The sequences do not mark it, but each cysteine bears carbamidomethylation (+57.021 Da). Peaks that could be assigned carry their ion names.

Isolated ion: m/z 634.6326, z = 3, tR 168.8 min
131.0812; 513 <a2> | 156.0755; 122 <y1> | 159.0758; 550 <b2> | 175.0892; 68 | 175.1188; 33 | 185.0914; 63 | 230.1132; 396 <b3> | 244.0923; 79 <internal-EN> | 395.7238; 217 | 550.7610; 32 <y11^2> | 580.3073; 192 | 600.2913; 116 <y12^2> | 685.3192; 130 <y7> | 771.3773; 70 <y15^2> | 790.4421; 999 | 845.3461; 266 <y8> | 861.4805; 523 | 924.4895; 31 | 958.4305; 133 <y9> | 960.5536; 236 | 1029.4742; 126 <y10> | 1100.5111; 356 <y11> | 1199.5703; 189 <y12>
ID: SAAMENVVAALCGASGEKH
Confidence: 0.99
Modified residues: only the fixed ones | Formula: C77H128N24O28S2 | Theoretical neutral mass: 1900.8771 Da | Mass error: -0.6 ppm | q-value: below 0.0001 | Organism: Pseudomonas putida | Observed mass: 1900.876 Da | Residues the ladder does not order: S1-A2, E5-V7, G13-K18

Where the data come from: Taxon: Pseudomonas putida KT2440. Experimental condition: strain: PaW85 (KT2440 isogenic); material: whole cells; genotype: wild type; medium: M9 glucose + casamino acids; time: mid-log phase. Enzyme used for proteolysis: trypsin. The data come from LTQ Orbitrap XL.